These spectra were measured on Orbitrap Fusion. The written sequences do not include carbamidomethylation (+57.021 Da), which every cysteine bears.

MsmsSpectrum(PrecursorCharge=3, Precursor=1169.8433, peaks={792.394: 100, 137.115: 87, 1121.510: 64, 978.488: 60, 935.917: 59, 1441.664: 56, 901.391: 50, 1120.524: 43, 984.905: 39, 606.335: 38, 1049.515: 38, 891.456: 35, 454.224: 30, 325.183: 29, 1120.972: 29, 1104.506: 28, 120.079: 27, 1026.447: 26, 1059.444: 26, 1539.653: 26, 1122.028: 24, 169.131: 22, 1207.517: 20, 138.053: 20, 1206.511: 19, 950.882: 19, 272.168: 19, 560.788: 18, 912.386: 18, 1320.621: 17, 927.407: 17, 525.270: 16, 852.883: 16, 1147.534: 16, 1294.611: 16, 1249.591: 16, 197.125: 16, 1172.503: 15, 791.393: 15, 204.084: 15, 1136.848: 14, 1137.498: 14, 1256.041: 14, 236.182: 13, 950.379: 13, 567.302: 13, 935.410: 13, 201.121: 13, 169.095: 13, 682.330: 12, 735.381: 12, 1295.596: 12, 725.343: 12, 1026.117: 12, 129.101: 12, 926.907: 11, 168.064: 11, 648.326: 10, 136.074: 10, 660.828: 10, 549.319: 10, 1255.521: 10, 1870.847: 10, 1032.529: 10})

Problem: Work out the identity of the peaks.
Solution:
y6	549.32
y7 +G	606.34
y8 +E	735.38
y9 +G	792.39
y10 +V	891.46
y11 +S	978.49
y12 +A	1049.52
y12²⁺	525.27
y13 +A	1120.52
y13²⁺	560.79
y14 +E	1249.59
y15 +A	1320.62
y15²⁺	660.83
y16²⁺ +E	725.34
b2 +K(+8)V	236.18
b9	1032.53
b10 +D	1147.53
b11 +F	1294.61
b12 +F	1441.66
y1-H2O	137.12
y19-H3PO4²⁺	852.88
y21-H3PO4²⁺	984.91
b5-NH3²⁺	272.17
internal VP-CO	169.13
internal VP	197.13
internal PVQ	325.18
internal PVQE	454.22
internal PVQEI	567.30
internal PVQEID	682.33
immonium F	120.08
b11 iso1	1295.60

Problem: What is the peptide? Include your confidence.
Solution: {"K(+8)VPVQEIDDDFFPS(ph)S(ph)GEEAEAASVGEGGGGGR(+10)K(+8)": "99%"}

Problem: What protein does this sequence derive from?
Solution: DNA excision repair protein ERCC-6 (ERCC6, Q03468), residues 416 to 448.

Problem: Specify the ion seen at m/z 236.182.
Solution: m/z 236.182 = b2; the first 2 residues (KV), charge 1+.